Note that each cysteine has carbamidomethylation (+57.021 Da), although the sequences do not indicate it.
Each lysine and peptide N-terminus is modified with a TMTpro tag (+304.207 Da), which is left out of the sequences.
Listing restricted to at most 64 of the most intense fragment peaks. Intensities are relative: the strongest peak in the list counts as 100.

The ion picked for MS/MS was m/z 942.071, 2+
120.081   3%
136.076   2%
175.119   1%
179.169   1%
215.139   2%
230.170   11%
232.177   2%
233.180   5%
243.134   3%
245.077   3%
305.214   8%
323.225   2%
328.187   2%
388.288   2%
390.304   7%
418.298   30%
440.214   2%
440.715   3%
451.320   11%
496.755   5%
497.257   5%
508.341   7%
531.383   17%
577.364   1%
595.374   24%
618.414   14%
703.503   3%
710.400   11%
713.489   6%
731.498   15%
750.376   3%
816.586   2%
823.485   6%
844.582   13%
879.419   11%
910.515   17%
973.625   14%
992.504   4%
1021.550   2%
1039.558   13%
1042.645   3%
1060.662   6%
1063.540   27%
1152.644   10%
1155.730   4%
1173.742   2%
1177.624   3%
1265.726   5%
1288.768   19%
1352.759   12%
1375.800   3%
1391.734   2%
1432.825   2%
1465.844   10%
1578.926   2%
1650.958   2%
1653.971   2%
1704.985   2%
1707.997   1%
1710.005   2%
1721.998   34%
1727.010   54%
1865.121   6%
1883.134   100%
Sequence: LLSLLESLDSGK
Chance of being right: 99%
Mods: only the fixed ones | Calculated monoisotopic mass: 1882.1272 Da | Intensity explained: 66% | Bond coverage: 11 of 11 | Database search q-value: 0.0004 | Protein's organism: Python bivittatus | Residues whose order the peaks leave open: none
Annotated peaks:
120.081   3% = ?
136.076   2% = ?
175.119   1% = ?
179.169   1% = ?
215.139   2% = int. LE-CO
230.170   11% = ?
232.177   2% = ?
233.180   5% = ?
243.134   3% = int. LE
245.077   3% = ?
305.214   8% = whole tag
323.225   2% = ?
328.187   2% = ?
388.288   2% = ?
390.304   7% = a1
418.298   30% = b1
440.214   2% = ?
440.715   3% = ?
451.320   11% = y1
496.755   5% = ?
497.257   5% = ?
508.341   7% = y2
531.383   17% = b2
577.364   1% = y3-H2O
595.374   24% = y3
618.414   14% = b3
703.503   3% = a4
710.400   11% = y4
713.489   6% = b4-H2O
731.498   15% = b4
750.376   3% = ?
816.586   2% = a5
823.485   6% = y5
844.582   13% = b5
879.419   11% = ?
910.515   17% = y6
973.625   14% = b6
992.504   4% = ?
1021.550   2% = y7-H2O
1039.558   13% = y7
1042.645   3% = b7-H2O
1060.662   6% = b7
1063.540   27% = ?
1152.644   10% = y8
1155.730   4% = b8-H2O
1173.742   2% = b8
1177.624   3% = ?
1265.726   5% = y9
1288.768   19% = b9
1352.759   12% = y10
1375.800   3% = b10
1391.734   2% = ?
1432.825   2% = b11
1465.844   10% = y11
1578.926   2% = ?
1650.958   2% = ?
1653.971   2% = ?
1704.985   2% = ?
1707.997   1% = ?
1710.005   2% = ?
1721.998   34% = ?
1727.010   54% = ?
1865.121   6% = ?
1883.134   100% = precursor

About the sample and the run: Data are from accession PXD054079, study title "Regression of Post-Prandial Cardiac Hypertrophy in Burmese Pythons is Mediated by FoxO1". Origin (species): Python bivittatus. Proteins were digested with trypsin. MS used: Q Exactive HF-X. Fragment m/z values are singly charged equivalents where a charge could be assigned, and as recorded otherwise.